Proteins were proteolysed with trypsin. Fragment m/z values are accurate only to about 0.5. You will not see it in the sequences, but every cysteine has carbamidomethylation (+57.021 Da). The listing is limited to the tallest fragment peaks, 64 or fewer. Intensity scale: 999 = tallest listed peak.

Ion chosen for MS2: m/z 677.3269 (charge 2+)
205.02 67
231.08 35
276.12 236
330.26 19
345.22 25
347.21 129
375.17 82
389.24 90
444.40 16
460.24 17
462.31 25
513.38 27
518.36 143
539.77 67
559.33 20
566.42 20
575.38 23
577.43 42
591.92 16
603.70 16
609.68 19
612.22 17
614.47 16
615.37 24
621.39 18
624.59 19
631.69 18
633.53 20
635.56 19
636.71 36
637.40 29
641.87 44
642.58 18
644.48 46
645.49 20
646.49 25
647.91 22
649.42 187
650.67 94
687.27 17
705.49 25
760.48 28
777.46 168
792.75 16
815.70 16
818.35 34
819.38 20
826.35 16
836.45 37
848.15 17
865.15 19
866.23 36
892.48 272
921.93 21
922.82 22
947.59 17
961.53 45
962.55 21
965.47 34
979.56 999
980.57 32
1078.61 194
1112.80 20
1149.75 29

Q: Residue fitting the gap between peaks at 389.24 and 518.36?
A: The residue mass of glutamate (E) is 129.04, which matches the gap of 129.12.

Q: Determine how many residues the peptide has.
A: Number of residues: 12.

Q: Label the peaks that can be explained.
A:
b2 205.02
b3 or y2 276.12
a4 347.21
b4 375.17
y3 389.24
y4 518.36
y10²⁺ 575.38
b8-H2O 818.35
b8 836.45
y8-H2O 961.53
b9 965.47
y8 979.56
y8+i 980.57
y9 or b10 1078.61
y10 1149.75

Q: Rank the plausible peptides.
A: FGAVADQM[+15.9949]EITR (confidence 99%)